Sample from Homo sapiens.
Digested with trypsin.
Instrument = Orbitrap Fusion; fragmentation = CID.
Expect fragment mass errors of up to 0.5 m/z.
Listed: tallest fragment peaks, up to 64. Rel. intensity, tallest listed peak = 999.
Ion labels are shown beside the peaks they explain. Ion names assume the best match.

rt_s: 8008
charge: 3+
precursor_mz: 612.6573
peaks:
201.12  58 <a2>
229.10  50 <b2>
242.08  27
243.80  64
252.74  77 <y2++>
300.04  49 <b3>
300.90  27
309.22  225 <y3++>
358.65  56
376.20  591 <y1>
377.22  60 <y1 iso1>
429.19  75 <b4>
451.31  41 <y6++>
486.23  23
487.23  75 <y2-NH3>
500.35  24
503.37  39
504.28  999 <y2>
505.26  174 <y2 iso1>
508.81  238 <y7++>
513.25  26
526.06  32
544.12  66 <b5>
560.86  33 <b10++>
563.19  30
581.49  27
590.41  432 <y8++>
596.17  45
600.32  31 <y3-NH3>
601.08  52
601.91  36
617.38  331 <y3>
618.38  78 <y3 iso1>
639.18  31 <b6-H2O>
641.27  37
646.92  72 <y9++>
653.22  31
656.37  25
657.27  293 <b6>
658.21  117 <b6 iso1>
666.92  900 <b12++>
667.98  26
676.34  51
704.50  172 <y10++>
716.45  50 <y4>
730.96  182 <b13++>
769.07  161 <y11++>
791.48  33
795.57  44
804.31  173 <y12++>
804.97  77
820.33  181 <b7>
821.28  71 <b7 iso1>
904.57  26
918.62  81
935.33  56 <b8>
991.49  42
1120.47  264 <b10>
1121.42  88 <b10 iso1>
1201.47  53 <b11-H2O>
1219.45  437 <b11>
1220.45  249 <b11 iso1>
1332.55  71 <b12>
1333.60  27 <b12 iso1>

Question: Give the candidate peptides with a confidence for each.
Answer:
1. DLAEDLYDGQVLQK[+229.1629], probability 0.99

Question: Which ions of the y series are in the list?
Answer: y1, y2, y3, y4, y6, y7, y8, y9, y10, y11 and y12.

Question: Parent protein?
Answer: Alpha-parvin (PARVA, Q9NVD7), residues 118 to 131.